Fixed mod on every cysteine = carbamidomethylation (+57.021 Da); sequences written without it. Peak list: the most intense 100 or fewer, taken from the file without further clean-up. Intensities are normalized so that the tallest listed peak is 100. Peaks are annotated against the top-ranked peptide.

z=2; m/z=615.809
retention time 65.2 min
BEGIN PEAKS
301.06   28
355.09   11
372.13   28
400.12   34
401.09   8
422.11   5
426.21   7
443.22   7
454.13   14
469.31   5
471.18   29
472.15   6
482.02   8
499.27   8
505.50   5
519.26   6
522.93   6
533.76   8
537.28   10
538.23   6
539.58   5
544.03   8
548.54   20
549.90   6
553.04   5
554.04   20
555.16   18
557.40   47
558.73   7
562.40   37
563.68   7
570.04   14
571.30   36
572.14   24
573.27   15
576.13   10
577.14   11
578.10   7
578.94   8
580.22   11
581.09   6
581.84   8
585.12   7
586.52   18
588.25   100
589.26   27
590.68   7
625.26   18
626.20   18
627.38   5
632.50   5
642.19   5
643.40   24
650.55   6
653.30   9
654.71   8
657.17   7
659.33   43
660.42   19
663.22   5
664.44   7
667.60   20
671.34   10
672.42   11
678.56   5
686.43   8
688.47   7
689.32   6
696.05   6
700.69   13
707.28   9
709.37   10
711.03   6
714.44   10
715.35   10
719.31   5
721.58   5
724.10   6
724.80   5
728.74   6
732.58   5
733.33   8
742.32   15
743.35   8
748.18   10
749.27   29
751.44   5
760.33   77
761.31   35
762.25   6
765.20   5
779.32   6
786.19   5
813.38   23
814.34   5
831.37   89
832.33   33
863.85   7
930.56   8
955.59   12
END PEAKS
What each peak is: 301.06 b3, 372.13 a4, 400.12 b4, 401.09 b4 isotope, 443.22 a5, 454.13 b5-NH3, 471.18 b5, 472.15 b5 isotope, 571.30 b11++ or y5-NH3, 588.25 y5, 589.26 y5 isotope, 625.26 b7-H2O, 643.40 b7, 659.33 y6, 660.42 y6 isotope, 742.32 y7-H2O, 760.33 y7, 761.31 y7 isotope, 813.38 y8-H2O, 831.37 y8, 832.33 y8 isotope
Top hit: DANVATAPKSWA (prob. 0.99)
Chemical formula: C54H83N15O18
Theoretical neutral mass: 1229.6041 Da
Bond coverage: 5 of 11
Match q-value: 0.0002
Taxon: Schizosaccharomyces pombe
Neutral mass: 1229.603 Da
Order not fixed by the main ion series: D1-N3, P8-A12

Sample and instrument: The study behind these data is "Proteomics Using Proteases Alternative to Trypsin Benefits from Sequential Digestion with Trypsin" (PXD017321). Organism: Schizosaccharomyces pombe OY26. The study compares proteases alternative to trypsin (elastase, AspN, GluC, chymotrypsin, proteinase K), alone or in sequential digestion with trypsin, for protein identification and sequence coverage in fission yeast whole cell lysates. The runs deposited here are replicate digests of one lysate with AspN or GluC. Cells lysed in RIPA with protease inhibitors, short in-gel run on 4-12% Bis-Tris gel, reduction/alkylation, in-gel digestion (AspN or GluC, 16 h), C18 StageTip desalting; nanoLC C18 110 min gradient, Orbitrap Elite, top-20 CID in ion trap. Conditions of this sample: strain: oy26; material: whole cell lysate; extract: in-gel digest with AspN. The proteins were cleaved with Asp-N. Instrument: LTQ Orbitrap Elite; fragmentation: CID. Expect fragment mass errors of up to 0.5 m/z.